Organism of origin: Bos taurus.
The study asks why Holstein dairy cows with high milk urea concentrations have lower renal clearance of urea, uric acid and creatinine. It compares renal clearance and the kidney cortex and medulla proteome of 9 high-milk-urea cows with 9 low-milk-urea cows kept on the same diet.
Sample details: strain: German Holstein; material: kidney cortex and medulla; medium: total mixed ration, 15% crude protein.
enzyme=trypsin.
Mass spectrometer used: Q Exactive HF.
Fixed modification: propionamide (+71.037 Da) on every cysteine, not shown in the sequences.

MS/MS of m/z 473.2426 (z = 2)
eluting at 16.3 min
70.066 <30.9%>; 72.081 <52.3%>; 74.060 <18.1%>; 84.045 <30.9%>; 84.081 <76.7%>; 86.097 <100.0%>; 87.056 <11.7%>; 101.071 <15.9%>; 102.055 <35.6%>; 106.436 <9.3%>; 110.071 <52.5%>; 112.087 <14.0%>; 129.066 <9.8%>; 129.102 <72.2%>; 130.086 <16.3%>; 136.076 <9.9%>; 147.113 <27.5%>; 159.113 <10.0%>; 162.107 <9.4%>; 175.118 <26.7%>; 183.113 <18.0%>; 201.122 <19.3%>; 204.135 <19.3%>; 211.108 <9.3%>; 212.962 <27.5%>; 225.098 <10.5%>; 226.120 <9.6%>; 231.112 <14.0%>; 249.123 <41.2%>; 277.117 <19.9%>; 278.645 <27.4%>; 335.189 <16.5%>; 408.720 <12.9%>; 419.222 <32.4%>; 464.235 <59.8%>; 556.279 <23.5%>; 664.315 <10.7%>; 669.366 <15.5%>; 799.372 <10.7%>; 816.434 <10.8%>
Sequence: EFLHSQGK, 0.99
Chemical formula: C42H64N12O13
Backbone bonds with an ion: 6 of 7
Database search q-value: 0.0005
Order not shown by the fragments: S5-Q6
Annotation:
imm(E-H2O): 84.045
imm(K-NH3): 84.081
imm(L/I): 86.097
imm(Q): 101.071
a1: 102.055
imm(H): 110.071
y1-H2O: 129.102
y1-NH3: 130.086
y1: 147.113
y2: 204.135
internal-HS: 225.098
a2: 249.123
b2: 277.117
y5^2: 278.645
y6^2: 335.189
y7^2: 408.720
y4: 419.222
parent-H2O^2: 464.235
y5: 556.279
y6: 669.366
b7: 799.372
y7: 816.434